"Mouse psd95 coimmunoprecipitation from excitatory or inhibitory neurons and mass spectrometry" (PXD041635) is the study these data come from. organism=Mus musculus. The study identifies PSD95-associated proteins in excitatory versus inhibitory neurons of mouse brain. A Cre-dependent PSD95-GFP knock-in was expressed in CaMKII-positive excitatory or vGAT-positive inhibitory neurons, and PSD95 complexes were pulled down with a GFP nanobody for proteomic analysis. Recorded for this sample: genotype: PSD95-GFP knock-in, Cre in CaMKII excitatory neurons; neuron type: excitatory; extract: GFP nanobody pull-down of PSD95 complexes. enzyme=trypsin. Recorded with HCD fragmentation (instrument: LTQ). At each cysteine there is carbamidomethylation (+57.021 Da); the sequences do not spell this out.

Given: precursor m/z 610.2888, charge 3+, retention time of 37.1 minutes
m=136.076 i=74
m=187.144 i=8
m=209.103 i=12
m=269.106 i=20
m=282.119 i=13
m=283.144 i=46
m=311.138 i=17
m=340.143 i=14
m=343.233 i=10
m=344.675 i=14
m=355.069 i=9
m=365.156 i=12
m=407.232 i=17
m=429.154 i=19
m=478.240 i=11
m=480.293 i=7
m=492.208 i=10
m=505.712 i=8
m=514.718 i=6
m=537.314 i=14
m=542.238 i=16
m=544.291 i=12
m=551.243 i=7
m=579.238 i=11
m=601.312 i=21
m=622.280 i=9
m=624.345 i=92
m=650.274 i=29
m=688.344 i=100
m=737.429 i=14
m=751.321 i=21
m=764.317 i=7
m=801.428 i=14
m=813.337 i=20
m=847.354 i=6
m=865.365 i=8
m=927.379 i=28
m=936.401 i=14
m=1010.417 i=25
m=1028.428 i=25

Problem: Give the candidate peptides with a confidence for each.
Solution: YFMHAYNTISGHM(ox)LK
Assignment confidence: very high, 99%

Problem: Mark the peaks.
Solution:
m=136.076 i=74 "immonium Y"
m=187.144 i=8 "?"
m=209.103 i=12 "internal HA"
m=269.106 i=20 "internal MH"
m=282.119 i=13 "internal SGH"
m=283.144 i=46 "a2"
m=311.138 i=17 "b2"
m=340.143 i=14 "internal MHA"
m=343.233 i=10 "y3-64"
m=344.675 i=14 "y6(2+)"
m=355.069 i=9 "?"
m=365.156 i=12 "?"
m=407.232 i=17 "y3"
m=429.154 i=19 "internal SGHM(ox)"
m=478.240 i=11 "?"
m=480.293 i=7 "y4-64"
m=492.208 i=10 "?"
m=505.712 i=8 "b8-18(2+)"
m=514.718 i=6 "b8(2+)"
m=537.314 i=14 "y5-64"
m=542.238 i=16 "?"
m=544.291 i=12 "y4"
m=551.243 i=7 "a4"
m=579.238 i=11 "b4"
m=601.312 i=21 "y5"
m=622.280 i=9 "a5"
m=624.345 i=92 "y6-64"
m=650.274 i=29 "b5"
m=688.344 i=100 "y6"
m=737.429 i=14 "y7-64"
m=751.321 i=21 "?"
m=764.317 i=7 "?"
m=801.428 i=14 "y7"
m=813.337 i=20 "b6"
m=847.354 i=6 "?"
m=865.365 i=8 "?"
m=927.379 i=28 "b7"
m=936.401 i=14 "?"
m=1010.417 i=25 "b8-18"
m=1028.428 i=25 "b8"

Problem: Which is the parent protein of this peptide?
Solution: Disks large-associated protein 4 (Dlgap4, B1AZP2), residues 240 to 254.

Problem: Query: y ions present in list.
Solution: y3, y4, y5, y6 and y7.

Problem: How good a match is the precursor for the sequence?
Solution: The error is +0.5 ppm relative to the theoretical m/z of 610.2885.